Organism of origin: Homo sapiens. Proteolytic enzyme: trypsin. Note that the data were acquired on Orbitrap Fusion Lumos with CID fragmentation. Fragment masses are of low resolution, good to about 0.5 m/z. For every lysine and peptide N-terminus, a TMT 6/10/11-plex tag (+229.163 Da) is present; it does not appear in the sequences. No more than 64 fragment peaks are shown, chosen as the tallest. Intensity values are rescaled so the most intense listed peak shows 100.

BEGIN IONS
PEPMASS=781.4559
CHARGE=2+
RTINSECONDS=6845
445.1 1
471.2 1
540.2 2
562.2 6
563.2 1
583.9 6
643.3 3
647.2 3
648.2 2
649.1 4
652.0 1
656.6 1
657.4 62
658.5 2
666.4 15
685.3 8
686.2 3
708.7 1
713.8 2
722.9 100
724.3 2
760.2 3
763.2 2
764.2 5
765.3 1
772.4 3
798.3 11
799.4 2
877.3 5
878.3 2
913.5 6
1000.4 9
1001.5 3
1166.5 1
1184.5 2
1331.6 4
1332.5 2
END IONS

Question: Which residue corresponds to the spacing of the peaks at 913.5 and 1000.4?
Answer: The distance between the peaks is 86.9, which fits the residue mass of serine (S), 87.0.

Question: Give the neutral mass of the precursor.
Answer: In daltons, 1560.897, from (m/z − 1.00728) × 2.

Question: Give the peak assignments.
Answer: 562.2 [y5]; 649.1 [y6 +S]; 764.2 [y7 +D]; 877.3 [y8 +I]; 685.3 [b4]; 798.3 [b5 +I]; 913.5 [b6 +D]; 1000.4 [b7 +S]; 1184.5 [b9 +PS]; 1331.6 [b10 +F]; 1166.5 [b9-H2O]; 657.4 [a4]; 772.4 [precursor-H2O++]; 563.2 [y5 13C]; 686.2 [b4 13C]; 765.3 [y7 13C]; 799.4 [b5 13C]; 878.3 [y8 13C]; 1001.5 [b7 13C]; 1332.5 [b10 13C]

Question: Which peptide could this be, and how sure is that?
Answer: QITIIDSPSFIV, firm, 99%

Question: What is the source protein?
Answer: Guanine nucleotide-binding protein-like 3 (GNL3, Q9BVP2), residues 300 to 311.